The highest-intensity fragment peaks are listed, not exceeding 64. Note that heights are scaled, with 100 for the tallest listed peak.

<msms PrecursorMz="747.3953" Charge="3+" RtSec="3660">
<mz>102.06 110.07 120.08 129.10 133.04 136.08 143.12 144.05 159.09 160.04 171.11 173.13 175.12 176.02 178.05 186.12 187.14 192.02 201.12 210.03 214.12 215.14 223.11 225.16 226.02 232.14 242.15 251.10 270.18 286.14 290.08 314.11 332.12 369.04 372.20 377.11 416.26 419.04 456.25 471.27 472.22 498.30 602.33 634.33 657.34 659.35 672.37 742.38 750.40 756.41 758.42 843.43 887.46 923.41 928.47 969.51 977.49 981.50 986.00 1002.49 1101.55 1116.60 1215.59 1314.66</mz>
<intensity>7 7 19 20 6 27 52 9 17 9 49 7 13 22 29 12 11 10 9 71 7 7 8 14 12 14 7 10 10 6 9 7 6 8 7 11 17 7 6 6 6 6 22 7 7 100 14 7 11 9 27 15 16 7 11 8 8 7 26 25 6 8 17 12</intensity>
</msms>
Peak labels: 659.35: y7, 143.12: a2, 171.11: b2, 758.42: y8, 986.00: y19²⁺, 1002.49: y10, 602.33: y6, 159.09: imm. W, 416.26: y4, 1215.59: y12, 887.46: y9, 843.43: y16²⁺, 232.14: y2, 175.12: y1, 1314.66: y13, 186.12: GK internal, 750.40: y15²⁺, 270.18: b3, 977.49: y19-NH3²⁺, 372.20: WGK internal, 242.15: ALG internal, 102.06: imm. E, 214.12: VN internal, 471.27: WGKV internal, 286.14: N[+0.9840]GL internal, 1101.55: y11, 472.22: N[+0.9840]GLW internal
Rank 1: GLVN[+0.9840]GLWGKVNVDEVGGEALGR
Match probability: 95%
Modifications: deamidation on N4 | Monoisotopic mass: 2239.1597 Da | Explained intensity: 53% | Organism: Felis catus | Order not fixed by the main ion series: G1-L2, N4-L6, G8-K9, G17-E18, A19-L20

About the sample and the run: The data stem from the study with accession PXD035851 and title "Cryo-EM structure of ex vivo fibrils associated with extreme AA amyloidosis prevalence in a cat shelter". Derived from Felis catus. AA amyloid fibrils were extracted post-mortem from the kidney of a domestic short hair cat that died of renal failure in a shelter with high AA amyloidosis prevalence. The fibril extract was analysed by cryo-EM for structure and by LC-MS/MS to identify the fibril protein (serum amyloid A). There is a single proteomics run and no comparison groups. Sample details: strain: domestic short hair; material: kidney; health: AA amyloidosis with renal failure; setting: animal shelter. Digestion of the proteins employed trypsin. The mass spectrometer used was Q Exactive, with HCD as the fragmentation method.